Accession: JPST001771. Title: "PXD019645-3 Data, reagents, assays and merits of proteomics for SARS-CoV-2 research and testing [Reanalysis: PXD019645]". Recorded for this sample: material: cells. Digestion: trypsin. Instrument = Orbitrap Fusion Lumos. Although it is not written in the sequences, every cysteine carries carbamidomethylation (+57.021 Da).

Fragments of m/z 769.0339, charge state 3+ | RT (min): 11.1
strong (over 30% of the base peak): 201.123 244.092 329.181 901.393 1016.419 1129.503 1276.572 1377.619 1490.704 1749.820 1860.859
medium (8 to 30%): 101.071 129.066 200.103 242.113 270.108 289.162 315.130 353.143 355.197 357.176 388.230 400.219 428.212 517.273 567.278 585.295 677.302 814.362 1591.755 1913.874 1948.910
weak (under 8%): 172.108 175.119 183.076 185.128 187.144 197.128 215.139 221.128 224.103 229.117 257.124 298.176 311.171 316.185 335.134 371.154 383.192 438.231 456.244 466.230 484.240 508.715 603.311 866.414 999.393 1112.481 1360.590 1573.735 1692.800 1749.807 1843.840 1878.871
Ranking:
- GADIAQGTTLTFLDSHCEVNR (near certain)
Modifications: only the fixed ones; Formula: C96H153N29O35S; Theoretical neutral mass: 2304.0805 Da; Precursor error: -0.3 ppm; Bond coverage: 19 of 20; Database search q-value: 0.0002; Neutral mass: 2304.080 Da
Matched peaks: 101.071 = a2; 129.066 = b2; 172.108 = internal AQ-CO; 175.119 = y1; 185.128 = internal IA; 187.144 = internal TL-CO; 197.128 = internal TL-H2O; 200.103 = internal AQ; 201.123 = internal DI-CO; 215.139 = internal TL; 229.117 = internal DI; 244.092 = b3; 257.124 = internal AQG; 289.162 = y2; 298.176 = internal TTL-H2O; 316.185 = internal TTL; 329.181 = a4; 357.176 = b4; 388.230 = y3; 400.219 = a5; 428.212 = b5; 508.715 = y8²⁺; 517.273 = y4; 677.302 = y5; 814.362 = y6; 866.414 = y15-H2O²⁺; 901.393 = y7; 999.393 = y8-NH3; 1016.419 = y8; 1112.481 = y9-NH3; 1129.503 = y9; 1276.572 = y10; 1360.590 = y11-NH3; 1377.619 = y11; 1490.704 = y12; 1573.735 = y13-H2O; 1591.755 = y13; 1692.800 = y14; 1749.820 = y15; 1860.859 = y16-NH3; 1948.910 = y17